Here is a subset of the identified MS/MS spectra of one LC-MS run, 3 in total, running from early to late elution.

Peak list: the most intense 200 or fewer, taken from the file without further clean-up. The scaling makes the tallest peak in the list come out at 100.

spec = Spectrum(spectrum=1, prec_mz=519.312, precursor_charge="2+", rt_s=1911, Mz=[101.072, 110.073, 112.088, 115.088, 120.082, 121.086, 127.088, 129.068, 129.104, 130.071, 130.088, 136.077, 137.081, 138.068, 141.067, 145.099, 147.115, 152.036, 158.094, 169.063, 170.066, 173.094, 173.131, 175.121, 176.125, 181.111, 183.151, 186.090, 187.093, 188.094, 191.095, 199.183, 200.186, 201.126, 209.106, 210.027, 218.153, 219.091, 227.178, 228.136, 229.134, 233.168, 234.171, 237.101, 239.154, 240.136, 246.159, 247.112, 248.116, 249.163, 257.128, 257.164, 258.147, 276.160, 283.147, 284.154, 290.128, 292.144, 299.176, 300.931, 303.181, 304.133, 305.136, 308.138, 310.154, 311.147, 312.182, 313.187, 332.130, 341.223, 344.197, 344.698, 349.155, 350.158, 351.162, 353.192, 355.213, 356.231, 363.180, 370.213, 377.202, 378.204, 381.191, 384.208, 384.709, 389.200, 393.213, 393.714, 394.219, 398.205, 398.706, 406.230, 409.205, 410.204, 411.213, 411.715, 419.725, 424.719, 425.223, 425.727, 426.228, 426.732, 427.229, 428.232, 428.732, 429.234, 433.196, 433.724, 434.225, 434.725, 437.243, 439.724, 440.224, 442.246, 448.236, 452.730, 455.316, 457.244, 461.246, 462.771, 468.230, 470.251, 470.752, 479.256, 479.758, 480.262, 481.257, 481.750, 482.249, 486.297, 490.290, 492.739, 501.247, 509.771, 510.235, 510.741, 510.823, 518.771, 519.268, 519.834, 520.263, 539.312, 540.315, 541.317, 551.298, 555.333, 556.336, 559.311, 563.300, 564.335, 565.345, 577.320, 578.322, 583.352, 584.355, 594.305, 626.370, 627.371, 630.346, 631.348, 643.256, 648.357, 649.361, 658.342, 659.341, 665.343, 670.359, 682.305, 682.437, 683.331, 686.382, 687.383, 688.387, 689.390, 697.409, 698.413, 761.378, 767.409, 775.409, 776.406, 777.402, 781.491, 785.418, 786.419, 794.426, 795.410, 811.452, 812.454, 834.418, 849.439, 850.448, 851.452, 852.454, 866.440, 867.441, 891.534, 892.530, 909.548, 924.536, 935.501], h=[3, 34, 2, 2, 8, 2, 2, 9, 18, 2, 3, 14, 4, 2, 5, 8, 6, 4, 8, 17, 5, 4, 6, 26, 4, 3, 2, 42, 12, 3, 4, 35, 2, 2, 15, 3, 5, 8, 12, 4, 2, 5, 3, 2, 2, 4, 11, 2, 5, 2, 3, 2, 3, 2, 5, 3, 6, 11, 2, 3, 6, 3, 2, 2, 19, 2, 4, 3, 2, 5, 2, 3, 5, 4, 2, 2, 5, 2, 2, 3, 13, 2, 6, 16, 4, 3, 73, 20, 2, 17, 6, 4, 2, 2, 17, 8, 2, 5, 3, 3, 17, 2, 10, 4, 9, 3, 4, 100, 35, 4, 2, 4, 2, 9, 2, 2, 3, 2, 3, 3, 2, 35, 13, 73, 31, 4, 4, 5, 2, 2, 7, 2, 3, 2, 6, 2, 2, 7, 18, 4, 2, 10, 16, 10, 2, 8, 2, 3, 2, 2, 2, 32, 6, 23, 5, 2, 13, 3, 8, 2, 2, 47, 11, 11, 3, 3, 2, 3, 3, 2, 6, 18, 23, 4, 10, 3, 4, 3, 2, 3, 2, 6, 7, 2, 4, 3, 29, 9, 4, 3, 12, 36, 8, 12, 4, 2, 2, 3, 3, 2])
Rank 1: LLNAAISHAK
How sure: probable
Calculated monoisotopic mass: 1036.6029 Da
Fragment annotation: [(110.073, "immonium H"), (129.104, "y1-H2O"), (130.088, "y1-NH3"), (147.115, "y1"), (199.183, "a2"), (200.186, "a2 13C"), (201.126, "y2-NH3"), (218.153, "y2"), (227.178, "b2"), (341.223, "b3"), (355.213, "y3"), (406.230, "y8 2+"), (442.246, "y4"), (462.771, "y9 2+"), (555.333, "y5"), (556.336, "y5 13C"), (626.370, "y6"), (627.371, "y6 13C"), (697.409, "y7"), (698.413, "y7 13C"), (794.426, "y8-NH3"), (811.452, "y8"), (812.454, "y8 13C"), (924.536, "y9")]
Probably mixed in: KQVVPPLEK/2 at m/z 519.33, with b2 257.164, y2 276.160, b3 356.231, y4 486.297, y5 583.352, y7 781.491, y8 909.548

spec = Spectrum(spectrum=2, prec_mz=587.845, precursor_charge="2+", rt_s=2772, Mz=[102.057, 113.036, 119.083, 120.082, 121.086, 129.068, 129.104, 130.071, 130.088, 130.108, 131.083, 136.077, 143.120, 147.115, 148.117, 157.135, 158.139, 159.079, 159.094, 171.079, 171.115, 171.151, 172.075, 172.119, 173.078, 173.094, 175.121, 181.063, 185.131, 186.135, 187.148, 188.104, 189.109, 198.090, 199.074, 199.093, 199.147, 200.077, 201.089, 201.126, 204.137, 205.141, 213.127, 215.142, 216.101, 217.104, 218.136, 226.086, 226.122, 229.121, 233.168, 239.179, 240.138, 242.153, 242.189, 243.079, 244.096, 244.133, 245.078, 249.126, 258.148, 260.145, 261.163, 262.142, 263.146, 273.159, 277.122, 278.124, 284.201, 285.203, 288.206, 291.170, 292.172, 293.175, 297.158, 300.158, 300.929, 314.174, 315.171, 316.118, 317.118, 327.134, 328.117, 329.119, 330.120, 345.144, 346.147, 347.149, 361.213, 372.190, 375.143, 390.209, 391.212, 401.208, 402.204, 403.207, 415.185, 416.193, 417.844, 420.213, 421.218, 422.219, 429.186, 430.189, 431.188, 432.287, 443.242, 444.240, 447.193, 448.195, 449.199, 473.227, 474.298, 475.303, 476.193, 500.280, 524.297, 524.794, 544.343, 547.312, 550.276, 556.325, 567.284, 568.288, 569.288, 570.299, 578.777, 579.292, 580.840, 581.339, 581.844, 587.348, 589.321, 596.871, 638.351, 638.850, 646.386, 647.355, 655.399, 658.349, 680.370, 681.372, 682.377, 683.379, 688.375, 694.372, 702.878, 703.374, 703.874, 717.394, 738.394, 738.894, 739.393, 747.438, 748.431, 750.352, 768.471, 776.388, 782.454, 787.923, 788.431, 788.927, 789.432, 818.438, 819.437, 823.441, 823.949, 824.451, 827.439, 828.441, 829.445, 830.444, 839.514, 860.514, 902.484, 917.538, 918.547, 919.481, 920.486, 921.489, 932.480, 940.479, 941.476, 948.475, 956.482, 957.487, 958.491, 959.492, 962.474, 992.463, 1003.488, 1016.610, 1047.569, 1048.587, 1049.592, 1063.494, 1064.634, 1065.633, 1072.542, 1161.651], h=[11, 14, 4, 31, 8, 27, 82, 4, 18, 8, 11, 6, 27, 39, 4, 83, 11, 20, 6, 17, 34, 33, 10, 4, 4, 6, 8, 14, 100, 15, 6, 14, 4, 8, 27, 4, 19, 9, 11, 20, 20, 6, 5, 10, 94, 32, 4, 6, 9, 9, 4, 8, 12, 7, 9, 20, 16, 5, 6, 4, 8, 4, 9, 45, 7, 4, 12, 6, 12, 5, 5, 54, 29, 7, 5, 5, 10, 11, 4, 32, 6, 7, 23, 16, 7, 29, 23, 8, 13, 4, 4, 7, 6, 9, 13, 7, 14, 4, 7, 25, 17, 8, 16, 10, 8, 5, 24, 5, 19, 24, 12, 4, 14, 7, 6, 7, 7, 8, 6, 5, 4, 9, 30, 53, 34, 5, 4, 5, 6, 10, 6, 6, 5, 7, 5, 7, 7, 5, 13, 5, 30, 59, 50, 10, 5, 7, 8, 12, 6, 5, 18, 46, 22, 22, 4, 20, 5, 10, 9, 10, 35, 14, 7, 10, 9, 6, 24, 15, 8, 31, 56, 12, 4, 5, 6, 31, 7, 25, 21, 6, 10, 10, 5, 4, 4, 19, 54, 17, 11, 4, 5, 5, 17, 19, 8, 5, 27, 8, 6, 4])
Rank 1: SAVGLTVDSVVK
How sure: probable
Calculated monoisotopic mass: 1173.6605 Da
Fragment annotation: [(129.104, "y1-H2O"), (130.088, "y1-NH3"), (130.108, "y1-H2O 13C"), (131.083, "a2"), (147.115, "y1"), (148.117, "y1 13C"), (159.079, "b2"), (240.138, "b3-H2O"), (258.148, "b3"), (297.158, "b4-H2O"), (315.171, "b4"), (432.287, "y4"), (547.312, "y5"), (646.386, "y6"), (747.438, "y7"), (860.514, "y8"), (917.538, "y9"), (918.547, "y9 13C"), (1016.610, "y10")]
Probably mixed in: TNEFLFESGK/2 at m/z 586.29, with y2 204.137, b2 216.101, y3 291.170, b3 345.144, y4 420.213, y5 567.284, y6 680.370, y7 827.439, y8 956.482

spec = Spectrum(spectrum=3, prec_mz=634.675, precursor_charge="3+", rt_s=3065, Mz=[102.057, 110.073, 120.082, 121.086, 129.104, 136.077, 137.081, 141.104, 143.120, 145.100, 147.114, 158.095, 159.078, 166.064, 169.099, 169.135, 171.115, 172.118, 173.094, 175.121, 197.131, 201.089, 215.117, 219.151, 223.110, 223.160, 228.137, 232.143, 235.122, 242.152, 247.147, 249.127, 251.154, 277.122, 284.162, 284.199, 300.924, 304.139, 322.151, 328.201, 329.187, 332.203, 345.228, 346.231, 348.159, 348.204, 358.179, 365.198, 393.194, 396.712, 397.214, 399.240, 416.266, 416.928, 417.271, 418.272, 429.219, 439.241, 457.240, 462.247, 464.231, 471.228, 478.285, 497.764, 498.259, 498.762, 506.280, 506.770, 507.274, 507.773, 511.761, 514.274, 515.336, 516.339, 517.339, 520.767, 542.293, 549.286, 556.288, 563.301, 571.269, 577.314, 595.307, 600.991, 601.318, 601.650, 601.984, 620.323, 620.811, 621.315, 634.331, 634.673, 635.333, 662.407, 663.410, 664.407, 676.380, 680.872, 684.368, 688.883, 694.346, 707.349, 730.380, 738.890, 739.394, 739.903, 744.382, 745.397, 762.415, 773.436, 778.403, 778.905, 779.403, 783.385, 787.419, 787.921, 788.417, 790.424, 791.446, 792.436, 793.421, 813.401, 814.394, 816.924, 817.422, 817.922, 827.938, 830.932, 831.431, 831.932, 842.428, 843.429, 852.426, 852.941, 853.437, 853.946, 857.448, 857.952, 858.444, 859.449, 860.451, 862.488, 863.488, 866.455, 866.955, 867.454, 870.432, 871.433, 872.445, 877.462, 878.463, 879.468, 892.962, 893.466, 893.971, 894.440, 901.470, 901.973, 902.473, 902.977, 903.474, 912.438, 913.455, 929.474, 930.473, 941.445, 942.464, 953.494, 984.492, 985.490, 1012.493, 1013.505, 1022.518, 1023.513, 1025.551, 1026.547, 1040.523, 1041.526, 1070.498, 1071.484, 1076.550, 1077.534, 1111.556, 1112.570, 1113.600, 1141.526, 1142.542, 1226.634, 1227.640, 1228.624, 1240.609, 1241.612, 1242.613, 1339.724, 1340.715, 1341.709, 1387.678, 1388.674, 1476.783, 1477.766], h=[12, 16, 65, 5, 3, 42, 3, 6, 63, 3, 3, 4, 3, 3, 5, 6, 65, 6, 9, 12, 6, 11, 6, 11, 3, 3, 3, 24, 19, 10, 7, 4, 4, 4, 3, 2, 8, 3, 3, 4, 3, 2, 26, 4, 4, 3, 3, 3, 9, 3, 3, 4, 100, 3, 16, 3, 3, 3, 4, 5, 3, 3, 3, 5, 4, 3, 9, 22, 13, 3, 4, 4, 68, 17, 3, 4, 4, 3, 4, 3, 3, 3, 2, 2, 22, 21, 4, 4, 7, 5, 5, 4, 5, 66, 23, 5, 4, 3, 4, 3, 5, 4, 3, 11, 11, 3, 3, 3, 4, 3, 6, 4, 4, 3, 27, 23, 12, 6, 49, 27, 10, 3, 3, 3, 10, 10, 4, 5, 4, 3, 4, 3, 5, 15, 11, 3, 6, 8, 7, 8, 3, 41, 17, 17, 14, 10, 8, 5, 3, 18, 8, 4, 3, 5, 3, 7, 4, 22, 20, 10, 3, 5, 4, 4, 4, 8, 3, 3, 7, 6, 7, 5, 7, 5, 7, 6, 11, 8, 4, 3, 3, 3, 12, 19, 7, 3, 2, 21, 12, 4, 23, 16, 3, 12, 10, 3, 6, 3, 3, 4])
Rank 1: VAASPHLNSYAEFVALGR
How sure: secure
Calculated monoisotopic mass: 1900.9795 Da
Fragment annotation: [(102.057, "immonium E"), (110.073, "immonium H"), (120.082, "immonium F"), (121.086, "immonium F 13C"), (136.077, "immonium Y"), (137.081, "immonium Y 13C"), (143.120, "a2"), (158.095, "y1-NH3"), (159.078, "internal AS"), (171.115, "b2"), (172.118, "b2 13C"), (173.094, "internal AE-CO"), (175.121, "y1"), (201.089, "internal AE"), (215.117, "y2-NH3"), (219.151, "internal FV-CO"), (223.160, "internal HL-CO"), (228.137, "internal LN"), (232.143, "y2"), (235.122, "internal PH"), (242.152, "b3"), (247.147, "internal FV"), (249.127, "internal EF-CO"), (251.154, "internal HL"), (277.122, "internal EF"), (284.199, "internal VAL"), (328.201, "y3-NH3"), (329.187, "b4"), (345.228, "y3"), (346.231, "y3 13C"), (348.159, "internal AEF"), (348.204, "internal PHL"), (365.198, "internal HLN"), (393.194, "internal ASPH"), (399.240, "y4-NH3"), (416.266, "y4"), (417.271, "y4 13C"), (418.272, "y4 13C2"), (511.761, "b10-H2O 2+"), (515.336, "y5"), (516.339, "y5 13C"), (517.339, "y5 13C2"), (520.767, "b10 2+"), (549.286, "internal PHLNS"), (556.288, "b11 2+"), (563.301, "b6"), (601.650, "y17 3+"), (601.984, "y17 3+ 13C"), (620.811, "b12 2+"), (621.315, "b12 2+ 13C"), (634.673, "precursor 3+"), (662.407, "y6"), (663.410, "y6 13C"), (676.380, "b7"), (694.346, "b13 2+"), (730.380, "y13-NH3 2+"), (738.890, "y13 2+"), (739.394, "y13 2+ 13C"), (773.436, "y7-H2O"), (787.419, "y14 2+"), (787.921, "y14 2+ 13C"), (788.417, "y14 2+ 13C2"), (790.424, "b8"), (791.446, "y7"), (830.932, "y15 2+"), (831.431, "y15 2+ 13C"), (831.932, "y15 2+ 13C2"), (857.448, "y16-H2O 2+"), (857.952, "y16-H2O 2+ 13C"), (859.449, "b9-H2O"), (860.451, "b9-H2O 13C"), (862.488, "y8"), (863.488, "y8 13C"), (866.455, "y16 2+"), (866.955, "y16 2+ 13C"), (867.454, "y16 2+ 13C2"), (877.462, "b9"), (878.463, "b9 13C"), (879.468, "b9 13C2"), (892.962, "y17-H2O 2+"), (893.466, "y17-NH3 2+"), (893.971, "y17-NH3 2+ 13C"), (901.973, "y17 2+"), (902.473, "y17 2+ 13C"), (902.977, "y17 2+ 13C2"), (903.474, "y17 2+ 13C3"), (1022.518, "b10-H2O"), (1023.513, "b10-H2O 13C"), (1025.551, "y9"), (1026.547, "y9 13C"), (1040.523, "b10"), (1041.526, "b10 13C"), (1111.556, "b11"), (1226.634, "y11"), (1227.640, "y11 13C"), (1240.609, "b12"), (1241.612, "b12 13C"), (1242.613, "b12 13C2"), (1339.724, "y12"), (1387.678, "b13"), (1388.674, "b13 13C"), (1476.783, "y13")]

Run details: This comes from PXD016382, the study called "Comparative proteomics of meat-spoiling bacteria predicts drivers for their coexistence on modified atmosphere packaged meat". Sample details: material: bacterial cells; medium: meat simulation medium; time: exponential growth phase. Digestion protease: trypsin. Which instrument and fragmentation? Q Exactive HF-X and HCD.